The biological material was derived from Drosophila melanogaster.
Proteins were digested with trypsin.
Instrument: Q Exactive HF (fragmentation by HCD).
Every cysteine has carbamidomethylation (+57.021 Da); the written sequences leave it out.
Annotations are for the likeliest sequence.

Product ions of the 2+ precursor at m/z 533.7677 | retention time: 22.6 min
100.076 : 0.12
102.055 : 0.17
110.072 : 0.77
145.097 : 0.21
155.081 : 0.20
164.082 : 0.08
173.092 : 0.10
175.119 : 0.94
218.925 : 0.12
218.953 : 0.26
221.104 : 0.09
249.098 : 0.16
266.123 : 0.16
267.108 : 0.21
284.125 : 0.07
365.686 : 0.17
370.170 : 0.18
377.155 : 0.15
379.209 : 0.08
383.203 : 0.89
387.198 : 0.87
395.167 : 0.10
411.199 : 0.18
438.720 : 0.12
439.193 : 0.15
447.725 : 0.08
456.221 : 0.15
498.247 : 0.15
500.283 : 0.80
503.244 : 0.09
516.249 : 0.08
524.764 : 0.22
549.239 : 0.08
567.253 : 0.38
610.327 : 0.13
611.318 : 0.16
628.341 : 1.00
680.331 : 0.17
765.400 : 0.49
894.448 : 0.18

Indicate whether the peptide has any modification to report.
Negative.

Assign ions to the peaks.
175.119 (y1), 387.198 (y3), 500.283 (y4), 628.341 (y5), 765.400 (y6), 383.203 (y6++), 894.448 (y7), 447.725 (y7++), 498.247 (y8++), 173.092 (b2), 439.193 (b4), 567.253 (b5), 680.331 (b6), 370.170 (y3-NH3), 610.327 (y5-H2O), 611.318 (y5-NH3), 438.720 (y7-H2O++), 155.081 (b2-H2O), 549.239 (b5-H2O), 145.097 (a2), 411.199 (a4), 524.764 (precursor-H2O++), 249.098 (int EH-H2O), 266.123 (int HQ), 267.108 (int EH), 377.155 (int EHQ-H2O), 379.209 (int HQI), 395.167 (int EHQ), 102.055 (imm. E), 110.072 (imm. H)

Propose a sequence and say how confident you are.
ATEHQIPDR 99%

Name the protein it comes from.
Glutamate dehydrogenase, mitochondrial (Gdh, P54385), residues 37 to 45.

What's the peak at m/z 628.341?
Peak at m/z 628.341, assigned y5: the last 5 residues (QIPDR), charge 1+.

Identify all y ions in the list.
y1, y3, y4, y5, y6, y7 and y8.

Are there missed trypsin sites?
None were missed.